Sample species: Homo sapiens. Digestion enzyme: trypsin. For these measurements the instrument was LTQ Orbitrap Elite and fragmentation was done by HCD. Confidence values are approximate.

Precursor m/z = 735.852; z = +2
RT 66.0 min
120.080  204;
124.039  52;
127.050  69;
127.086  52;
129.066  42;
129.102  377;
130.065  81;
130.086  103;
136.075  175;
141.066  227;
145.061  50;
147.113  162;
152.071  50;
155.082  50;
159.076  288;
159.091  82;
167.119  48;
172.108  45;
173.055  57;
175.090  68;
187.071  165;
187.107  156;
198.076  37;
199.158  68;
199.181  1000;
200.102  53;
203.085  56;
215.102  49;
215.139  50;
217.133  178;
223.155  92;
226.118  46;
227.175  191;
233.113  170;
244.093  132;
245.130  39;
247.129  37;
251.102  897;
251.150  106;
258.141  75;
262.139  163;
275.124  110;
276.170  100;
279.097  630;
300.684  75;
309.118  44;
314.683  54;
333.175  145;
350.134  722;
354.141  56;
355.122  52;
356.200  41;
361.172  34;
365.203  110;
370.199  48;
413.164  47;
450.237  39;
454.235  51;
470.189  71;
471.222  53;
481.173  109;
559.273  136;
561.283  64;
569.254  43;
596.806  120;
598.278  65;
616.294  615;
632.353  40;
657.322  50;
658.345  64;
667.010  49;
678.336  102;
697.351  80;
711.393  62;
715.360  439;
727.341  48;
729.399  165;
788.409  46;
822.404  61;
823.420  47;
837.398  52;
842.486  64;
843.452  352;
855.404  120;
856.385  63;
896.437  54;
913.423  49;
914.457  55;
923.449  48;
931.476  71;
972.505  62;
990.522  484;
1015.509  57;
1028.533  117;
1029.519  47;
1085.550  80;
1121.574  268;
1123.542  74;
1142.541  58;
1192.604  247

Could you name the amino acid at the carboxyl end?
K, lysine.

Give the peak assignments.
y_1 at 147.113 | y_2 at 262.139 | y_3 at 333.175 | y_5 at 559.273 | y_6 at 616.294 | y_7 at 715.360 | y_8 at 843.452 | y_9 at 990.522 | y_10 at 1121.574 | y_10++ at 561.283 | y_11 at 1192.604 | y_11++ at 596.806 | y_12++ at 678.336 | b_2 at 279.097 | b_3 at 350.134 | b_4 at 481.173 | b_7 at 855.404 | y_1-H2O at 129.102 | y_1-NH3 at 130.086 | y_6-H2O at 598.278 | y_7-H2O at 697.351 | y_9-H2O at 972.505 | b_7-H2O at 837.398 | a_2 at 251.102 | precursor-NH3++ at 727.341 | GP-CO internal at 127.086 | GP internal at 155.082 | AD-CO internal at 159.076 | AM-CO internal at 175.090 | AD internal at 187.071 | AM internal at 203.085 | FK internal at 276.170 | PEAD internal at 413.164 | Imm-F at 120.080 | Imm-Y at 136.075

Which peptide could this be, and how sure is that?
DYAMFKVGPEADK - near certain